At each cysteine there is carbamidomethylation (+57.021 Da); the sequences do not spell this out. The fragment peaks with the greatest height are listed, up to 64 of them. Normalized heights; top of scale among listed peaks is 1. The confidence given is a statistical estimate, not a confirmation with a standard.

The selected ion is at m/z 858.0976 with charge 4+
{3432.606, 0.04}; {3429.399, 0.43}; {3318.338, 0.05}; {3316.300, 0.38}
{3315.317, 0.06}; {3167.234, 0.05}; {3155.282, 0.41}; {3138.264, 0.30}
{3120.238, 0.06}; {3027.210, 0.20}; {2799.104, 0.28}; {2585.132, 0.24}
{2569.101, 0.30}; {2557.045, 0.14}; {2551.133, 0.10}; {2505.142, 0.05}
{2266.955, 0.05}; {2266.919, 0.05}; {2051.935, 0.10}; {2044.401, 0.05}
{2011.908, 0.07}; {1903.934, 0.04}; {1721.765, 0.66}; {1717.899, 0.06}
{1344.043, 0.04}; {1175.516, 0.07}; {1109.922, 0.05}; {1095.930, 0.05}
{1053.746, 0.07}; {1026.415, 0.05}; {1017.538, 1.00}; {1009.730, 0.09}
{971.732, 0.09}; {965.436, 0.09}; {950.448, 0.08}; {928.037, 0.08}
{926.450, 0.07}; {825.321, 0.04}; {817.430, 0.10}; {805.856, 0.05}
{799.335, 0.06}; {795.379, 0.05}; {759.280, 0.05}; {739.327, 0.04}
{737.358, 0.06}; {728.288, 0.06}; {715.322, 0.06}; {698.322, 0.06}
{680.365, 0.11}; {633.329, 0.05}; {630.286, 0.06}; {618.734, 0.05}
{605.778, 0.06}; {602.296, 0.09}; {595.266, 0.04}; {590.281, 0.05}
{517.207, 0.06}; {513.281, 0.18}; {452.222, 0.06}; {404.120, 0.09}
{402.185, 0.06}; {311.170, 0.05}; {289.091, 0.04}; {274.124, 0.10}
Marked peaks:
y4 452.22
y8 950.45
y17 2+ 1026.42
y20 2266.92
y21 3+ 799.34
y25 3+ 971.73
y28 3316.30
b2 274.12
b3 402.19
b4 517.21
b5 630.29
b19 2+ 1109.92
y27-H2O 3138.26
b6-NH3 728.29
a5 602.30
Sequence: LCQDIDECESGAHQCSEAQTCVN(deam)FHGGYR (75%)
Precursor neutral mass: 3428.361 Da

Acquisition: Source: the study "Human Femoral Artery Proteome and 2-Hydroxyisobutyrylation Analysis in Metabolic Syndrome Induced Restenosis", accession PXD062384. The sample originates from Homo sapiens. Tissue ground in liquid nitrogen, lysed in Triton X-100 buffer with protease inhibitors, acetone precipitated, trypsin digested, reduced and alkylated, desalted on Strata X SPE; Khib peptide enrichment for the modification analysis; timsTOF Pro LC-MS/MS. The proteins underwent trypsin digestion. Tandem mass spectra were obtained on timsTOF Pro. The software merged each recognised isotope cluster into one peak at charge 1.